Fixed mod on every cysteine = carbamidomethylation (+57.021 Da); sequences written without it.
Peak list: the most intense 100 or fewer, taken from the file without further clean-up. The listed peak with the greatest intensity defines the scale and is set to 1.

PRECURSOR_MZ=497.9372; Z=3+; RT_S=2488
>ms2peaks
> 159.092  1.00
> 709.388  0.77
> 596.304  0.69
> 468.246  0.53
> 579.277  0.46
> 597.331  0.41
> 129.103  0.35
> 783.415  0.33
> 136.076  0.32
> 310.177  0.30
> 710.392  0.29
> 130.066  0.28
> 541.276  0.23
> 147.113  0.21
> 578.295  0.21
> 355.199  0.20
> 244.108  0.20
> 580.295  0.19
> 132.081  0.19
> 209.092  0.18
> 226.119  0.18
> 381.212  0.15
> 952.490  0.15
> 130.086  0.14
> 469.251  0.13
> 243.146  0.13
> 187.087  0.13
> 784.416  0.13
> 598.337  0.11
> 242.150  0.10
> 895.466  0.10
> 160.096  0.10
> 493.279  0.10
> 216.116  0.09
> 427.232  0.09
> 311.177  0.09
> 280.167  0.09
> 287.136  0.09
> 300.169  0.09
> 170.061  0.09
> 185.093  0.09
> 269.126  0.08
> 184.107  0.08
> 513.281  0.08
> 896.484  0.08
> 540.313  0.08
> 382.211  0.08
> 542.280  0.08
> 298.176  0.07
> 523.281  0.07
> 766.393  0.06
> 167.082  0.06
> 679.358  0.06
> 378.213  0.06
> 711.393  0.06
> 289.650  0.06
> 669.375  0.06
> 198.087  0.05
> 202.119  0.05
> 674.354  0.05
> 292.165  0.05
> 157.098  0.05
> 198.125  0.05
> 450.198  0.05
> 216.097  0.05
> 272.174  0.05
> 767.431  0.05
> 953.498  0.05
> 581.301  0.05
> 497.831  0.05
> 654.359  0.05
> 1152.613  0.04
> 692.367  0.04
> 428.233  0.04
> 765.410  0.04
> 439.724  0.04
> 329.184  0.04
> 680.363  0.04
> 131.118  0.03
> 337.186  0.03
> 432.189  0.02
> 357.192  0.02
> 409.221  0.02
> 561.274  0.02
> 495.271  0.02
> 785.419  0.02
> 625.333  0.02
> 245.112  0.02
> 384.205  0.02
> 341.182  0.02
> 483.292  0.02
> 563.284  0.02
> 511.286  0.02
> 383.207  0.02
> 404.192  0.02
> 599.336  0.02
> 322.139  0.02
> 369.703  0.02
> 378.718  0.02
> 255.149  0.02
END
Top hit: NKPSLGWLQSAYK (confidence 99%)
Mods: none; Monoisotopic mass: 1490.7882 Da; Precursor mass error: +1.1 ppm; Explained intensity: 81%; From protein: Rho GTPase-activating protein 8 (ARHGAP8, P85298); Protein positions: 83-95; Residues the ladder does not order: N1-K2
Fragment ions:
159.092	imm. W
709.388	y6
596.304	y5
468.246	y4
579.277	y5-NH3
597.331	b6
129.103	y1-H2O
783.415	b7
136.076	imm. Y
310.177	y2
710.392	y6 iso1
541.276	internal PSLGW
147.113	y1
578.295	y5-H2O
355.199	y6++
244.108	internal GW
226.119	b2-NH3
381.212	y3
952.490	y8
130.086	y1-NH3
469.251	y4 iso1
243.146	b2
784.416	b7 iso1
598.337	b6 iso1
242.150	internal LQ
895.466	y7
160.096	imm. W iso1
427.232	b4
311.177	y2 iso1
280.167	internal PSL-H2O
287.136	internal QSA
300.169	internal WL
185.093	internal PS
269.126	internal QSA-H2O
540.313	b5
382.211	y3 iso1
542.280	internal PSLGW iso1
298.176	internal PSL
523.281	b5-NH3
766.393	b7-NH3
167.082	internal PS-H2O
711.393	y6 iso2
289.650	y5-H2O++
198.087	internal QS-H2O
292.165	y2-H2O
157.098	internal PS-CO
450.198	internal QSAY
216.097	internal QS
272.174	internal WL-CO
953.498	y8 iso1
654.359	internal PSLGWL
1152.613	y10
692.367	y6-NH3
428.233	internal WLQ
765.410	b7-H2O
439.724	y7-NH3++
329.184	internal LQS
357.192	internal LGW
409.221	b4-H2O
785.419	b7 iso2
625.333	y11++
245.112	internal GW iso1
383.207	b7-H2O++
599.336	b6 iso2
322.139	internal SAY

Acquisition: The sample material stems from Homo sapiens. The proteins underwent trypsin digestion. Frag. method: HCD.